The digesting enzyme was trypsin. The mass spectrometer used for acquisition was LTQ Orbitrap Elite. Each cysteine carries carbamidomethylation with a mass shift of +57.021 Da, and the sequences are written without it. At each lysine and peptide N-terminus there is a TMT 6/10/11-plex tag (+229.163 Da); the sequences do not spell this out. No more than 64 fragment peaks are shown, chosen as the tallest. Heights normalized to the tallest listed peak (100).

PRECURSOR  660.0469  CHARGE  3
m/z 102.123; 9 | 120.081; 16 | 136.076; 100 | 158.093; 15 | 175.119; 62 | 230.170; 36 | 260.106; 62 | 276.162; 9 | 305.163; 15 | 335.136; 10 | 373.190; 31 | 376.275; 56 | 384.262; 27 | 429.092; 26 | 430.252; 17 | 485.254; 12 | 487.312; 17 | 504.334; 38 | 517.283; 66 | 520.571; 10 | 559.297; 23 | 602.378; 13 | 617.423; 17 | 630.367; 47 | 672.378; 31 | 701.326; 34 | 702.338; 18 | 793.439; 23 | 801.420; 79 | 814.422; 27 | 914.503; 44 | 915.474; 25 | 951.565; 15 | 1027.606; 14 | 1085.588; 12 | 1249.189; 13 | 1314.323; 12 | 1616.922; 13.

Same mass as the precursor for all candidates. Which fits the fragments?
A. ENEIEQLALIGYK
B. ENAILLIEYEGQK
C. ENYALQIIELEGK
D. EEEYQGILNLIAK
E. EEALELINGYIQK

Candidate E: EEALELINGYIQK.

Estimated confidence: confident
Explained peaks:
- immonium Y, 136.08
- intact tag, 230.17
- int NGY, 335.14
- y1, 376.28
- y2-NH3, 487.31
- y2, 504.33
- b3, 559.30
- y3, 617.42
- b4, 672.38
- b5, 801.42
- b6, 914.50
- y6, 951.57
- b7, 1027.61